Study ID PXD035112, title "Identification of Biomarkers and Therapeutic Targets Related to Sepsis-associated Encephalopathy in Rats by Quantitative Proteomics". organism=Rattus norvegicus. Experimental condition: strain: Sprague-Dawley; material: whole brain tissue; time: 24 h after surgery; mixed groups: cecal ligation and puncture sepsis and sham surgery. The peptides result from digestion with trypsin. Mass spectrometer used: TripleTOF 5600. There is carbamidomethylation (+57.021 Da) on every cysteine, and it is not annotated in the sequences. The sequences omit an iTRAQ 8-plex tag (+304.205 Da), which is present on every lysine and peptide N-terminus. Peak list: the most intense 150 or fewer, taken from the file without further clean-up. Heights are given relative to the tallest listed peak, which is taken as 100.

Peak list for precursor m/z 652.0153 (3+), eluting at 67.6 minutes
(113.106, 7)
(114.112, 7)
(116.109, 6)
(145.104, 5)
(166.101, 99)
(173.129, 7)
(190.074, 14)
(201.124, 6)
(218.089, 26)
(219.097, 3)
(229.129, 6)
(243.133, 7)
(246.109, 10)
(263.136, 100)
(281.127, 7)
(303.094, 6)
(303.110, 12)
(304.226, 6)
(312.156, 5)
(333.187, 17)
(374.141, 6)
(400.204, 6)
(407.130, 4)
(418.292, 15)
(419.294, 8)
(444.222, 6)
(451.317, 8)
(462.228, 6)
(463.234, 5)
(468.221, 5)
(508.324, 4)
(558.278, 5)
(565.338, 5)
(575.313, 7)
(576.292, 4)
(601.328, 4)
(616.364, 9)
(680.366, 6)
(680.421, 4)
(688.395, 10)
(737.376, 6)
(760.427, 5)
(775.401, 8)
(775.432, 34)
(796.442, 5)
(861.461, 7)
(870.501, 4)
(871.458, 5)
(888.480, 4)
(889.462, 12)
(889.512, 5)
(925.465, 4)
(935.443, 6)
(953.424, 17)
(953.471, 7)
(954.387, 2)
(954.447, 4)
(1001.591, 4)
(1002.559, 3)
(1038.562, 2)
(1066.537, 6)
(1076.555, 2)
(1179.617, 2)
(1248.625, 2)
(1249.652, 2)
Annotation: [(333.187, "y3 +SAR"), (462.228, "y4 +E"), (575.313, "y5 +L"), (688.395, "y6 +L"), (775.432, "y7 +S"), (1001.591, "y9 +IL"), (418.292, "b1 +L"), (565.338, "b2 +M(+15.99)"), (680.366, "b3 +D"), (737.376, "b4 +G"), (1066.537, "b7 +SEI"), (1179.617, "b8 +L"), (229.129, "y2-NH3"), (444.222, "y4-H2O"), (558.278, "y5-NH3"), (870.501, "y8-H2O"), (935.443, "b6-H2O"), (1248.625, "b9-H2O"), (113.106, "tag reporter"), (114.112, "tag reporter"), (116.109, "tag reporter"), (419.294, "b1 M+1")]
Likeliest peptide: LM(+15.99)DGSEILSLLESAR
P(correct): 0.99
PTMs: oxidation on M2 | Monoisotopic mass: 1953.0395 Da | Precursor error: -7.9 ppm | Explained intensity: 27% | Neutral mass: 1953.024 Da | Order not shown by the fragments: S5-E6, S13-R15